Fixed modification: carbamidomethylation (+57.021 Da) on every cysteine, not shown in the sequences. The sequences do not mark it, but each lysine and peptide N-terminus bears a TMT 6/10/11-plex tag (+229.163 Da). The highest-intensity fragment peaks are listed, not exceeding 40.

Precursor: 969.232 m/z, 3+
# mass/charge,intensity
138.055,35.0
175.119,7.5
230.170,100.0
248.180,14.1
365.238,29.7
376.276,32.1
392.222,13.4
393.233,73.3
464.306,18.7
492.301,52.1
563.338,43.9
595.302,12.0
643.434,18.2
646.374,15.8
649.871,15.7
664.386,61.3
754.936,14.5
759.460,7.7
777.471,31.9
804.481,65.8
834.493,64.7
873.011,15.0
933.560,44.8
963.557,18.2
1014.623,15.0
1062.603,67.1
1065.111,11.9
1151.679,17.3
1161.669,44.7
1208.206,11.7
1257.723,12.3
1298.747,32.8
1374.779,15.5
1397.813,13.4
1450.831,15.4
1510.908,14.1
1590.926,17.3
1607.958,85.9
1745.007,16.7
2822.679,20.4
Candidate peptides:
1. YVATLGVEVHPLVFHTNRGPIK (99%)
Modifications: only the fixed ones | Theoretical neutral mass: 2904.6744 Da | Matched intensity: 72% | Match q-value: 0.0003
Assignments:
376.276 y1
643.434 y4
1014.623 y7
1151.679 y8
1397.813 y10
1510.908 y11
1745.007 y13
873.011 y13++
1065.111 y17++
393.233 b1
492.301 b2
563.338 b3
664.386 b4
777.471 b5
834.493 b6
933.560 b7
1062.603 b8
1161.669 b9
649.871 b10++
754.936 b12++
1590.926 y12-NH3
646.374 b4-H2O
759.460 b5-H2O
365.238 a1
464.306 a2
963.557 p-NH3+++
230.170 tag ion

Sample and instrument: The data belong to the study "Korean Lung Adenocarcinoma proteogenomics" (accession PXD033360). Organism: Homo sapiens. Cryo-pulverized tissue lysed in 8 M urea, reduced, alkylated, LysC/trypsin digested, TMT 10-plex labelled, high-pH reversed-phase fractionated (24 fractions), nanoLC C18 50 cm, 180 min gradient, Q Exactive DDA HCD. Protease used: trypsin. For these measurements the instrument was Q Exactive and fragmentation was done by HCD.